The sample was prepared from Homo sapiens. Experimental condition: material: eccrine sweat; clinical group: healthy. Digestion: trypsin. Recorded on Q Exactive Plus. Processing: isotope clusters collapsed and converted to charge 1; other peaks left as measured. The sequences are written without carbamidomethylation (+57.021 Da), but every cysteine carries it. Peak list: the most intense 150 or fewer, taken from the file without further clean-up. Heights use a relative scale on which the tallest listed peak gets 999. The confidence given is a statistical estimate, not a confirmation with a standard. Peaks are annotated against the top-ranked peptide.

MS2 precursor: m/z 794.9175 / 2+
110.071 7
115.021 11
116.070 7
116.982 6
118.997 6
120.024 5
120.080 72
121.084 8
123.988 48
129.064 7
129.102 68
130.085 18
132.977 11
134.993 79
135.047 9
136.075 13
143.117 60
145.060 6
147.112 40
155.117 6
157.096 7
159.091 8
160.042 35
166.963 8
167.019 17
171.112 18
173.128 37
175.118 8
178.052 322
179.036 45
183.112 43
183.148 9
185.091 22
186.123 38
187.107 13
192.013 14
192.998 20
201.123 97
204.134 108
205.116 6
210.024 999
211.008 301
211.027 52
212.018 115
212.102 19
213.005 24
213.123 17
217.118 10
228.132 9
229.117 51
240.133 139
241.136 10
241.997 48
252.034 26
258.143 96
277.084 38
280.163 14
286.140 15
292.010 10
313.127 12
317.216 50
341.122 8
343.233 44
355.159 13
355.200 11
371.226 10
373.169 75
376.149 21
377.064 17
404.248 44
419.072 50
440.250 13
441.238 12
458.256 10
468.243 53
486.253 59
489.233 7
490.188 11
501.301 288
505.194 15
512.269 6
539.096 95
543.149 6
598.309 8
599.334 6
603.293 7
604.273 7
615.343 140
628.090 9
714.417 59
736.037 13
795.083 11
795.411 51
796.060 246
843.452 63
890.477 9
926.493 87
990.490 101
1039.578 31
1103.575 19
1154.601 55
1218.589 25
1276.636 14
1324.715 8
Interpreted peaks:
y1 147.112
y2 204.134
y3 317.216
y4 404.248
y5 501.301
y6 615.343
y7 714.417
y8 843.452
y9 990.490
y10 1103.575
y11 1218.589
b2 201.123
b3 258.143
b4 371.226
b5 486.253
b6 599.334
y1-H2O 129.102
y1-NH3 130.085
y2-H2O 186.123
y2-NH3 187.107
y6-NH3 598.309
y9-CH4SO 926.493
y10-CH4SO 1039.578
y11-CH4SO 1154.601
b2-H2O 183.112
b3-H2O 240.133
b5-H2O 468.243
a2 173.128
a4 343.233
a5 458.256
internal-GLD 286.140
internal-SGLD 373.169
internal-DIM[Oxidation] 376.149
internal-LDIM[Oxidation] 489.233
internal-DIM[Oxidation]E 505.194
b3-H2O isotope 241.136
Suggested sequence: LSGLDIM[Oxidation]EVNPSLGK
Certainty: 0.99
PTMs: oxidation on M7
Elemental formula: C68H117N17O24S
Theoretical neutral mass: 1587.8178 Da
Precursor error: +1.7 ppm
Share of listed intensity explained: 38%
Specificity: one end was not made by the enzyme
Residues whose order the peaks leave open: L1-S2